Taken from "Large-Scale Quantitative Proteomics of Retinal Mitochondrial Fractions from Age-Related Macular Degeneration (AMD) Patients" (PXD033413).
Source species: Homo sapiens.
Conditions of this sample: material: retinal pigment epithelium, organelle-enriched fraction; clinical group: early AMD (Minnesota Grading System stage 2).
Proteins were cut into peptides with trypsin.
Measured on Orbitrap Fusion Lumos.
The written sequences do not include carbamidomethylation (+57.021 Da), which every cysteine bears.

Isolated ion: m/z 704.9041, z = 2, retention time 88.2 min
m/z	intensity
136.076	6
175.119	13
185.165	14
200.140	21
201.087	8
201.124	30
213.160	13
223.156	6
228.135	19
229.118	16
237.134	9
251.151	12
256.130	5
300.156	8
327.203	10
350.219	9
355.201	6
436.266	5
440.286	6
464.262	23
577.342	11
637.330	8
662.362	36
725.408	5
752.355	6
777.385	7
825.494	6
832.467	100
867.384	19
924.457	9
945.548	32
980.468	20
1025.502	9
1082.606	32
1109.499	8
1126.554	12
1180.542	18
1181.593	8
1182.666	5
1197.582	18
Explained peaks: 832.467 is y7 | 1082.606 is y9 | 945.548 is y8 | 464.262 is b4 | 200.140 is a2 | 228.135 is b2 | 185.165 is int(IV-CO) | 213.160 is int(IV) | 175.119 is y1 | 251.151 is int(HL) | 577.342 is b5 | 327.203 is b3 | 237.134 is int(VH) | 350.219 is int(IVH) | 223.156 is int(HL-CO) | 436.266 is a4
Sequence: NIVHLPVFLNSR, 90%
Chemical formula: C65H105N19O16
Mass error: -3.6 ppm
Bond coverage: 5 of 11
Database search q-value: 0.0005
Residues whose order the peaks leave open: N1-I2, P6-S11